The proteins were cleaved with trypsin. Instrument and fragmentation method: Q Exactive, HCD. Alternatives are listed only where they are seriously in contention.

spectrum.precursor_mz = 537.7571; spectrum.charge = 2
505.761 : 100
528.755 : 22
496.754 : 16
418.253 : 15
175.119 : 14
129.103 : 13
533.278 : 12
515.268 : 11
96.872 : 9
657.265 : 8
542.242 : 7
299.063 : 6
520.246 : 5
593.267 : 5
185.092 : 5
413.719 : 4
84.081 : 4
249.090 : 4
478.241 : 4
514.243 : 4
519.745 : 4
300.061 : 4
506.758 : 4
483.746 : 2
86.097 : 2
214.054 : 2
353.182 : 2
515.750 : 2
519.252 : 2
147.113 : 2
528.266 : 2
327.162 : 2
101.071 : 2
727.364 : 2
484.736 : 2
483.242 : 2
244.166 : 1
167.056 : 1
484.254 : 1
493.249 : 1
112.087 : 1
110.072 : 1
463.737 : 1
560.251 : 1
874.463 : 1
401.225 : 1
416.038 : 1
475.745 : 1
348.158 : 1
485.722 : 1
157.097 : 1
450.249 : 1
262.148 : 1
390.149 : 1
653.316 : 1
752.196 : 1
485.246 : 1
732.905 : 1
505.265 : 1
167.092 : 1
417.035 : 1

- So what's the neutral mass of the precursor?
  In daltons, 1073.500, from (m/z − 1.00728) × 2.

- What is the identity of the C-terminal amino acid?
  R, that is, arginine.

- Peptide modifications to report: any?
  Yes. Modification(s): oxidation on M2 and deamidation on N6.

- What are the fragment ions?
  175.119 (y1 +R), 418.253 (y3 +SR), 533.278 (y4 +N(deam)), 727.364 (y6 +GH), 413.719 (y7 2+ +V), 249.090 (b2 +TM(ox)), 348.158 (b3 +V), 542.242 (b5 +GH), 657.265 (b6 +N(deam)), 401.225 (y3-NH3), 515.268 (y4-H2O), 653.316 (y5-NH3), 327.162 (y5-NH3 2+), 185.092 (b2-CH4SO), 478.241 (b5-CH4SO), 593.267 (b6-CH4SO), 514.243 (a5), 505.761 (p-CH4SO 2+), 528.755 (p-H2O 2+), 110.072 (immonium H), 112.087 (immonium R-NH3)

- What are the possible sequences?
  1. TM(ox)VGHN(deam)SRR (0.95)